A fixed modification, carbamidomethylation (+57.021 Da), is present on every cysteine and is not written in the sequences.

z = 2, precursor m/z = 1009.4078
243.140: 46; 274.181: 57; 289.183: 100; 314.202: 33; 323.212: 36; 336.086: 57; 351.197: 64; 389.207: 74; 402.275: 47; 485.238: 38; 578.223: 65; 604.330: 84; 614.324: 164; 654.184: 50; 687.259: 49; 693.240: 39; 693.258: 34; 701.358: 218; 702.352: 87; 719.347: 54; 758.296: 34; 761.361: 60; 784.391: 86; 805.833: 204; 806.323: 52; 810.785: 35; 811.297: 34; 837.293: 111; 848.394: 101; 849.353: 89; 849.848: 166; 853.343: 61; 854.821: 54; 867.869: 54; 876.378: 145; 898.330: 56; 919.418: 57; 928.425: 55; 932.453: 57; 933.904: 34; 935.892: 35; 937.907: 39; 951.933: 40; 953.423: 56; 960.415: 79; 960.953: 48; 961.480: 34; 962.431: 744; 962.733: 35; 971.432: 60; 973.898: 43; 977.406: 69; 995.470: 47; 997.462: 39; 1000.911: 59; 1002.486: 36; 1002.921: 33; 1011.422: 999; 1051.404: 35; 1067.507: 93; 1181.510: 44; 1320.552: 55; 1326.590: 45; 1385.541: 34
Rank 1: APS[+79.9663]LEDGSDAFM[+15.9949]SPQDVR (fair, 70%) / APSLEDGS[+79.9663]DAFM[+15.9949]SPQDVR (speculative, 30%)
From protein: Large neutral amino acids transporter small subunit 3 (SLC43A1, O75387) | Position in protein: 265-282 | Organism: Homo sapiens | Measured neutral mass: 2016.801 Da
Interpreted peaks for the leading candidate:
b4-H3PO4: 351.197
b5: 578.223
y5: 614.324
b6: 693.240
y6: 701.358
y7-CH4SO: 784.391
b8: 837.293
y7: 848.394
y16-H3PO4++: 876.378
precursor-H3PO4++: 960.415
y17++: 973.898
y8: 995.470
precursor-NH3++: 1000.911
y10: 1181.510

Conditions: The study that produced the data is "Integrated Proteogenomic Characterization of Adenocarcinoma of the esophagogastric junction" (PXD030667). The biological source of the sample is Homo sapiens. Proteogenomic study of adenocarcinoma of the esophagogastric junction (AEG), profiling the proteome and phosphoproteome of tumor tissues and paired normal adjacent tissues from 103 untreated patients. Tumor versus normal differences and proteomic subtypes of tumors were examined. Digestion: trypsin. Data were collected on autoflex.